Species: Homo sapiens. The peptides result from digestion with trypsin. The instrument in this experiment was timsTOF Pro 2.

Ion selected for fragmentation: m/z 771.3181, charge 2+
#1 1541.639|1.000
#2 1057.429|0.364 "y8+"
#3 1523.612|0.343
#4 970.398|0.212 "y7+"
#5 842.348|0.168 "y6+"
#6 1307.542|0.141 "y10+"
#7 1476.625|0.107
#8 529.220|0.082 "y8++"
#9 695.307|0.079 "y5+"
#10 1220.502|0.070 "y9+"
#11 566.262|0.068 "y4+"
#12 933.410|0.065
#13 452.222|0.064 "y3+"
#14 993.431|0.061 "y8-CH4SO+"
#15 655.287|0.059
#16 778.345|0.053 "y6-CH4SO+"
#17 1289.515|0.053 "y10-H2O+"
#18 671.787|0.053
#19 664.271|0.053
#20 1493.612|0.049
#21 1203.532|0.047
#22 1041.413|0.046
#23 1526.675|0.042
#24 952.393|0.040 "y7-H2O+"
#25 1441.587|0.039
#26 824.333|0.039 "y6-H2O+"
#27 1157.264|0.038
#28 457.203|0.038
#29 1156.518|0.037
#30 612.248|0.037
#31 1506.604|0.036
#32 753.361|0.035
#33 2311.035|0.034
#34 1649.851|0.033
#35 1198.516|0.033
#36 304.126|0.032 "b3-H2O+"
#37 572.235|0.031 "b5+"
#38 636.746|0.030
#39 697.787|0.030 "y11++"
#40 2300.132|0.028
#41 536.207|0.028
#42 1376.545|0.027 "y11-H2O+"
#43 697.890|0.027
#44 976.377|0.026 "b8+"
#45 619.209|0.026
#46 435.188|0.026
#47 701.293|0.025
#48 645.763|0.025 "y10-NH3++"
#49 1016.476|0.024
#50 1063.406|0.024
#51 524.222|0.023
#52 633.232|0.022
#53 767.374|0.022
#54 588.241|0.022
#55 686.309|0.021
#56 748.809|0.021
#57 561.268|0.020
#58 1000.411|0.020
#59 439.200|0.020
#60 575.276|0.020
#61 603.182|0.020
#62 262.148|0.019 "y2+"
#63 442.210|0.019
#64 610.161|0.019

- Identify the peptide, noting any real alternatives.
  FSSYSQM[Oxidation]ENW[Trp->Kynurenin]SR
Posterior probability: 90%
Also possible: -

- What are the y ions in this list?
  y2, y3, y4, y5, y6, y7, y8, y9, y10 and y11.

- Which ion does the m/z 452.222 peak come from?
  The ion at m/z 452.222 is y3+, corresponding to the last 3 residues (WSR), charge 1+.

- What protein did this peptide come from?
  Plakophilin-1 (PKP1, Q13835), residues 117 to 128.

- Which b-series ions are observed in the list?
  b5 and b8.